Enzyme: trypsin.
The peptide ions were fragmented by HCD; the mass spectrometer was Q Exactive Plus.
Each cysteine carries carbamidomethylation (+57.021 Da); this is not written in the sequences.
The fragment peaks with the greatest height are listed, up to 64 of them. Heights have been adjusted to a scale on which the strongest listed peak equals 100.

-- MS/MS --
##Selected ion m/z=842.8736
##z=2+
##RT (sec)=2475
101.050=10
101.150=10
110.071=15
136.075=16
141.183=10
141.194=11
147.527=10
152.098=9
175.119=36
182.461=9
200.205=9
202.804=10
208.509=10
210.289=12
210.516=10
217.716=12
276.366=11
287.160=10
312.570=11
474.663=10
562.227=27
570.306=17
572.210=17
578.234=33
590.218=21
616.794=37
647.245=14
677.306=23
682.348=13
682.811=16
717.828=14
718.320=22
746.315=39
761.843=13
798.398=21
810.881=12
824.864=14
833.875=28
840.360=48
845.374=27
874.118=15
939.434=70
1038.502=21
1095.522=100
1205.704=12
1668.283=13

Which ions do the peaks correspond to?
110.071 imm(H), 136.075 imm(Y), 175.119 y1, 562.227 a5, 572.210 b5-H2O, 578.234 y5, 590.218 b5, 616.794 y11^2, 647.245 b6, 677.306 y6, 717.828 y13^2, 746.315 b7, 833.875 p-H2O^2, 840.360 y7, 845.374 b8, 939.434 y8, 1038.502 y9, 1095.522 y10

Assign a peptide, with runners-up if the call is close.
YSN[+0.9840]SHGVVYVGCGER 0.95

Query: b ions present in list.
b5, b6, b7 and b8.

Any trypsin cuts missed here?
No missed cleavages.